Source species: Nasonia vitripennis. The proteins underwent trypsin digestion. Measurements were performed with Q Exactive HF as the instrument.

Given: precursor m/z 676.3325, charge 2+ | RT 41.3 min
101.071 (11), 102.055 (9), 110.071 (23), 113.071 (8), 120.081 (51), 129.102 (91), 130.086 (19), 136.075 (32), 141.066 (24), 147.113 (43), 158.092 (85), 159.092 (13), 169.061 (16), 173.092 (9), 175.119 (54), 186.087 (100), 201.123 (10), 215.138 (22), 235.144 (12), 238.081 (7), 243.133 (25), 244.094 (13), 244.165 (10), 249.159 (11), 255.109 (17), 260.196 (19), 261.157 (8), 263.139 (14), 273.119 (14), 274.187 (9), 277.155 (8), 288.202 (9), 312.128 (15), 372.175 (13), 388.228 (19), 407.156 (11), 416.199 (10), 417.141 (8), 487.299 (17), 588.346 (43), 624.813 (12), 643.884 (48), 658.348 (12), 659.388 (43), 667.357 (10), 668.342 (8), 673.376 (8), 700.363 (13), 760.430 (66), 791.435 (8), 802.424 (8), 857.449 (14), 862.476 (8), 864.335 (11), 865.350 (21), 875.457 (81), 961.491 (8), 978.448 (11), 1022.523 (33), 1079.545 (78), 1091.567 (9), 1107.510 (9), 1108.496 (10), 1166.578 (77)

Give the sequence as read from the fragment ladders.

Precursor: m/z 676.3325; charge: 2+; neutral mass: 1350.650 Da.

The y ladder begins at 19.018 (water plus a proton) and is read from the C-terminus:
y1 175.119: +156.101 = R
y2 274.187: +99.068 = V
y3 388.228: +114.041 = N
y4 487.299: +99.071 = V
y5 588.346: +101.047 = T
y6 659.388: +71.042 = A
y7 760.430: +101.042 = T
y8 875.457: +115.027 = D
y9 1022.523: +147.066 = F
y10 1079.545: +57.022 = G
y11 1166.578: +87.033 = S
Gap between the last y ion and the whole peptide (MH+): 185.08 = tentatively A + N, or G + Q, order unknown

For the b series, read from the N-terminus and start from a proton (1.007):
b2 186.087: +185.080 = tentatively A + N, or G + Q, order unknown
b3 273.119: +87.032 = S

Sequence with mass gaps: [185.080 Da]SGFDTATVNVR.

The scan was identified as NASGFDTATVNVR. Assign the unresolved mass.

185.080 = NA (calculated 185.080)
Whole peptide: calculated 1350.653 Da, measured 1350.650.

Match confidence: secure
Marked peaks: {"b2": 186.087, "a2": 158.092, "y8": 875.457, "y10": 1079.545, "y11": 1166.578, "y7": 760.430, "y1": 175.119, "immonium F": 120.081, "y6": 659.388, "y5": 588.346, "y9": 1022.523, "y3": 388.228, "b3-H2O": 255.109, "y4": 487.299, "b2-NH3": 169.061, "b4-H2O": 312.128, "y8-H2O": 857.449, "b3": 273.119, "internal-SGFD": 407.156, "internal-TV": 201.123, "internal-TA": 173.092, "y2": 274.187}